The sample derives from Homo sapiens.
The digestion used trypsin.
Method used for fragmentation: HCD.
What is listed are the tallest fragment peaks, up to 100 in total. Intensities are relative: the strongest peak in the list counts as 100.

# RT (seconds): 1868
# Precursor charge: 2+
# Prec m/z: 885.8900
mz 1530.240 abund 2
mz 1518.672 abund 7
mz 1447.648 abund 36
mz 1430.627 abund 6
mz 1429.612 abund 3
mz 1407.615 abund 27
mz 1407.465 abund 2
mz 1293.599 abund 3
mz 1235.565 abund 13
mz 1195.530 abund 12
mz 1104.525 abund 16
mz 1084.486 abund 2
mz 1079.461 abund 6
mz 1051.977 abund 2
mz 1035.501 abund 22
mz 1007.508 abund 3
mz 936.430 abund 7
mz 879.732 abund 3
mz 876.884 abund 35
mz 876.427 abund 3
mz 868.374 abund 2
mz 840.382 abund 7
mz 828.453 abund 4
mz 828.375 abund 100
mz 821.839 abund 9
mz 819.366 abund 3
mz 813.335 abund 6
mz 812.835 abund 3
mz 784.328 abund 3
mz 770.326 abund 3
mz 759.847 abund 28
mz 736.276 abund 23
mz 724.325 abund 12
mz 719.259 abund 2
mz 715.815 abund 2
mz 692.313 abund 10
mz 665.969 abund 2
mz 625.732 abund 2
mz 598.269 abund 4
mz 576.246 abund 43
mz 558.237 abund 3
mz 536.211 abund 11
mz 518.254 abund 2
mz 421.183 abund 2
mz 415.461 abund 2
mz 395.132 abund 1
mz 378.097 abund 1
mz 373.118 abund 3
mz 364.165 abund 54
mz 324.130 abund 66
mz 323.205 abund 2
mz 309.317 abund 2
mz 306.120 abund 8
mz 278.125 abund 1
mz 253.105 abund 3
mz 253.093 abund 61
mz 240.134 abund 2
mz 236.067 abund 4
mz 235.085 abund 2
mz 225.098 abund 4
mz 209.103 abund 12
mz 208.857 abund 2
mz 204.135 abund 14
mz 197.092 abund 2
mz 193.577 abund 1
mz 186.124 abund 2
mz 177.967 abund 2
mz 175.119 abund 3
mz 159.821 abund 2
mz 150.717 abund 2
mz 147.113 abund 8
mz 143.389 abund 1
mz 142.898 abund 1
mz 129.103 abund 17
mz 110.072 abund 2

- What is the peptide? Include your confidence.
  DHAPDRPFVC[Carbamidomethyl]PDC[Carbamidomethyl]GK
P(correct): 99%

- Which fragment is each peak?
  {"110.07": "imm. H", "129.10": "y1-H2O", "147.11": "y1", "186.12": "y2-H2O", "204.14": "y2", "209.10": "HA internal", "225.10": "a2", "235.09": "b2-H2O", "253.09": "b2", "306.12": "b3-H2O", "324.13": "b3", "364.17": "y3", "373.12": "C[Carbamidomethyl]PD internal", "421.18": "b4", "518.25": "b9++", "536.21": "b5", "558.24": "y5-H2O", "576.25": "y5", "598.27": "b10++", "692.31": "b6", "715.82": "y12-NH3++", "724.33": "y12++", "736.28": "y6", "759.85": "y13++", "784.33": "b13++", "812.84": "b14++", "819.37": "y14-H2O++", "828.38": "y14++", "876.88": "p-H2O++", "936.43": "b8", "1007.51": "a9", "1035.50": "b9", "1079.46": "y9", "1195.53": "b10", "1235.57": "y10", "1407.62": "b12", "1430.63": "y12-NH3", "1447.65": "y12", "1518.67": "y13"}

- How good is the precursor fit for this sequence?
  By calculation the m/z is 885.8880, which means an error of +2.3 ppm.

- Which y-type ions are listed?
  y1, y2, y3, y5, y6, y9, y10, y12, y13 and y14.

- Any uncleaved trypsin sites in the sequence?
  None.

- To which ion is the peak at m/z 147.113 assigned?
  The peak at m/z 147.113 belongs to y1, i.e. the last residue (K), charge 1+.